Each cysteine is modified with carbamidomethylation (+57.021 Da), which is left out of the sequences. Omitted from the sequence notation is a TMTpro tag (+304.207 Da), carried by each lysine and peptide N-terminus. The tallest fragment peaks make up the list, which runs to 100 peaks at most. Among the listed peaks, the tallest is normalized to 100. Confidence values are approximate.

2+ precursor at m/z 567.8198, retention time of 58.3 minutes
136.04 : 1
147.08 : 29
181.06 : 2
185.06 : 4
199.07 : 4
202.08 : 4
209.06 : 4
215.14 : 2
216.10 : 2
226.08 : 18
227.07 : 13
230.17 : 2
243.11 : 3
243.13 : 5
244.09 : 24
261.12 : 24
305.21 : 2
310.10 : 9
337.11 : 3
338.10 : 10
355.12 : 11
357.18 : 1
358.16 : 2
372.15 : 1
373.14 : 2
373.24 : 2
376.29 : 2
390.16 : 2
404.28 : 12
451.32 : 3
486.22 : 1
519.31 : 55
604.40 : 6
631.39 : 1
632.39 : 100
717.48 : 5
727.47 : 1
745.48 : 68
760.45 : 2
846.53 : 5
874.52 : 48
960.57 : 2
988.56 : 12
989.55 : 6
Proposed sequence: VDILENQ 99%
Modifications: only the fixed ones; Formula: C43[13C]7H84N10[15N]2O17; Calculated monoisotopic mass: 1133.6253 Da; Precursor error: -0.2 ppm; Matched intensity: 80%; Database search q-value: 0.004; Observed mass: 1133.625 Da; Order not fixed by the main ion series: none
Marked peaks: {"y1": 147.08, "int LE-CO": 215.14, "y2-H2O": 243.11, "int LE": 243.13, "y2-NH3": 244.09, "y2": 261.12, "intact tag": 305.21, "int LEN": 357.18, "y3-H2O": 372.15, "y3-NH3": 373.14, "a1": 376.29, "y3": 390.16, "b1": 404.28, "y4-NH3": 486.22, "b2": 519.31, "a3": 604.40, "b3": 632.39, "a4": 717.48, "b4-H2O": 727.47, "b4": 745.48, "a5": 846.53, "b5": 874.52, "a6": 960.57, "b6": 988.56}

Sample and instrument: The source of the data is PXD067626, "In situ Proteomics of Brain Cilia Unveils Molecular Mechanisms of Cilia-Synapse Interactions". The sample originates from Mus musculus. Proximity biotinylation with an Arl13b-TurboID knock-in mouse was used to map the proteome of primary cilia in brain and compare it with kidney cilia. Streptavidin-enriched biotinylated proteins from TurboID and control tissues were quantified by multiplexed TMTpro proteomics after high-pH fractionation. Experimental condition: extract: streptavidin-enriched biotinylated proteins; fraction: fraction 1. The proteins were cleaved with trypsin. How were the ions fragmented? By HCD.